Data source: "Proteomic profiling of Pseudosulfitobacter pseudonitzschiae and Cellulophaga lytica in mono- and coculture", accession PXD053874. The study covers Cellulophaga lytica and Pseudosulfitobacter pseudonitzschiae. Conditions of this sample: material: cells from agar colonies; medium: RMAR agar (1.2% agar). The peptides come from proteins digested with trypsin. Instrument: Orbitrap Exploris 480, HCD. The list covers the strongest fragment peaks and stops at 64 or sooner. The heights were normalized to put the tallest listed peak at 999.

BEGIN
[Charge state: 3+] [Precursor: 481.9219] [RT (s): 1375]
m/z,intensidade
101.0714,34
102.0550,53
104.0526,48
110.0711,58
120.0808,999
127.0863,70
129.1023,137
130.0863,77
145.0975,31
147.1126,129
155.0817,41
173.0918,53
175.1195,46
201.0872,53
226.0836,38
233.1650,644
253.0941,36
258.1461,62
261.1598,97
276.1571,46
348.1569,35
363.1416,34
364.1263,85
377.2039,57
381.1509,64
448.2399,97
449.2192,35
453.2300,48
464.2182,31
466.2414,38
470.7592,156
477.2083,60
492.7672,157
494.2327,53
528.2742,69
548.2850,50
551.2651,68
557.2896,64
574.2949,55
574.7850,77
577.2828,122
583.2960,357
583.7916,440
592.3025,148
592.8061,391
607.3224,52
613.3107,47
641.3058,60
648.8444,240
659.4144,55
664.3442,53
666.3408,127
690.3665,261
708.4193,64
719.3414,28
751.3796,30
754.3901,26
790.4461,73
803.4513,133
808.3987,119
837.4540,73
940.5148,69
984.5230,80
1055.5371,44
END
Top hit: FIQDHIIEATEK
Assignment confidence: 99%
Theoretical neutral mass: 1442.7405 Da | Precursor error: +2.3 ppm | Matched intensity: 70% | Backbone bonds with an ion: 11 of 11 | Protein match: Xylose isomerase domain-containing protein TIM barrel (Celly_1663, F0RAT1) | Protein positions: 318-329 | Protein's organism: Cellulophaga lytica | Neutral mass: 1442.744 Da | Order taken from the database: none
Assignments:
- imm Q, 101.0714
- imm E, 102.0550
- imm H, 110.0711
- imm F, 120.0808
- y1-H2O, 129.1023
- y1-NH3, 130.0863
- internal AT-CO, 145.0975
- y1, 147.1126
- internal AT-H2O, 155.0817
- internal AT, 173.0918
- internal EA, 201.0872
- a2, 233.1650
- internal DH, 253.0941
- y2-H2O, 258.1461
- b2, 261.1598
- y2, 276.1571
- y3, 377.2039
- internal QDH, 381.1509
- y4, 448.2399
- y8^2, 470.7592
- internal IQDH, 494.2327
- y9^2, 528.2742
- y5, 577.2828
- y10-H2O^2, 583.2960
- y10-NH3^2, 583.7916
- y10^2, 592.3025
- a5, 613.3107
- b5, 641.3058
- y11^2, 648.8444
- y6, 690.3665
- b6, 754.3901
- y7, 803.4513
- y8, 940.5148
- y9, 1055.5371